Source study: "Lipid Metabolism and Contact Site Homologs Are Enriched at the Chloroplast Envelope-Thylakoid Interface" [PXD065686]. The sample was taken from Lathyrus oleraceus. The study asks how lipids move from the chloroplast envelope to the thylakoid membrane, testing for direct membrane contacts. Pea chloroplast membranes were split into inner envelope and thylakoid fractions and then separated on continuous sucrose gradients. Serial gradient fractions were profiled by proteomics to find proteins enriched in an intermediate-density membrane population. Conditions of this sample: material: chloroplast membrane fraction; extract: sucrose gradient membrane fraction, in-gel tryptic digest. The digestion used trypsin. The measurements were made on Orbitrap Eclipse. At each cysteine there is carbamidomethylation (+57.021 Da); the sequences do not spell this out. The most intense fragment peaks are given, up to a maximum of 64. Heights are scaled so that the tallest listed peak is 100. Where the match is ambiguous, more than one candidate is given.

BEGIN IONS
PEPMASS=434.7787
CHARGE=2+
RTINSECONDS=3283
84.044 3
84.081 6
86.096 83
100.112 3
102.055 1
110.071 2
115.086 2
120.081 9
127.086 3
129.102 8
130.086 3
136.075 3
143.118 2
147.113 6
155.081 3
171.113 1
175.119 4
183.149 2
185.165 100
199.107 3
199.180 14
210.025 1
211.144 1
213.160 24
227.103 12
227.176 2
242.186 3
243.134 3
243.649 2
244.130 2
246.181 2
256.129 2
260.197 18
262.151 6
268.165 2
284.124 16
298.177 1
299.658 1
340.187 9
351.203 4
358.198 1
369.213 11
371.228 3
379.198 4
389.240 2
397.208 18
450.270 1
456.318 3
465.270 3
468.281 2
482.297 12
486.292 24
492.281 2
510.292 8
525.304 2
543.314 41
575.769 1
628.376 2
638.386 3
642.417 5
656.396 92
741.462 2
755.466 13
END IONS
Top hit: LVLGPELK - secure, 99%
Elemental formula: C41H73N9O11 | Calculated monoisotopic mass: 867.5430 Da | Mass error: -0.1 ppm | Matched intensity: 81% | Precursor neutral mass: 867.543 Da | Residues the ladder does not order: none
Annotation: y_1 147.113, y_2 260.197, y_3 389.240, y_4 486.292, y_4++ 243.649, y_5 543.314, y_6 656.396, y_7 755.466, b_2 213.160, y_1-H2O 129.102, y_1-NH3 130.086, y_2-H2O 242.186, y_3-H2O 371.228, y_4-H2O 468.281, y_5-H2O 525.304, y_6-H2O 638.386, a_2 185.165, internal-GP-CO 127.086, internal-LG-CO 143.118, internal-GP 155.081, internal-LG 171.113, internal-PE-CO 199.107, internal-PE 227.103, internal-EL 243.134, internal-LGP 268.165, internal-GPE 284.124, internal-PEL 340.187, internal-LGPE 397.208, E-H2O immonium 84.044, K-NH3 immonium 84.081, L/I immonium 86.096, E immonium 102.055